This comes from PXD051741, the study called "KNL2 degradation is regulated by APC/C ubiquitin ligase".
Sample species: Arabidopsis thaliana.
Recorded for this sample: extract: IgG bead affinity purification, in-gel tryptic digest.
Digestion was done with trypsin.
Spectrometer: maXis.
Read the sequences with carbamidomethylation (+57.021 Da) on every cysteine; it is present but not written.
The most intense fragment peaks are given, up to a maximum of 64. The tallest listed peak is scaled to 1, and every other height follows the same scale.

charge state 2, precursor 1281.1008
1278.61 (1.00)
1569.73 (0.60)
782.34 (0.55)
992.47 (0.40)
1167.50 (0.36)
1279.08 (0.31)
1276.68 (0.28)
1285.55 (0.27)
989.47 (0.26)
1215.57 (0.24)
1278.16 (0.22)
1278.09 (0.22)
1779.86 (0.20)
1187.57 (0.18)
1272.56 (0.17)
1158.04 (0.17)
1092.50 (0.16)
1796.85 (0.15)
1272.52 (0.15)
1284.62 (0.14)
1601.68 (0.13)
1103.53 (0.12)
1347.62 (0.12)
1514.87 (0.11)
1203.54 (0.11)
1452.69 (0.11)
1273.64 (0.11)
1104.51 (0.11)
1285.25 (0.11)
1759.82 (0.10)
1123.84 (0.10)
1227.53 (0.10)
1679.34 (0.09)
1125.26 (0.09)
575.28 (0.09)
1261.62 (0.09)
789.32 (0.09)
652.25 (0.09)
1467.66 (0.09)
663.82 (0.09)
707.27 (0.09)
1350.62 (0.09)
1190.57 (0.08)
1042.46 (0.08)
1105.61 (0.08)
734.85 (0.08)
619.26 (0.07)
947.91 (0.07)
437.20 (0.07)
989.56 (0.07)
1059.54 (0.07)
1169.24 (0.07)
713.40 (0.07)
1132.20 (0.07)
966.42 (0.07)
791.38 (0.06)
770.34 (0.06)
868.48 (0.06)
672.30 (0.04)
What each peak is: 989.47 -> y9, 1215.57 -> y11, 1569.73 -> y14, 1779.86 -> y16, 1158.04 -> y20^2, 619.26 -> b5, 782.34 -> b6, 992.47 -> b8, 1272.56 -> parent-NH3^2
Proposed peptide: FVEENYPLPEQPEPLSEDDSVK
Match confidence: 0.90
Competing matches: none close
Molecular formula: C114H169N25O42; Precursor mass error: +0.5 ppm; Cleavages seen: 6 of 21; Neutral mass: 2560.187 Da; Order not shown by the fragments: F1-V2, E3-N5, P7-L8, P9-Q11, P12-E13, P14-K22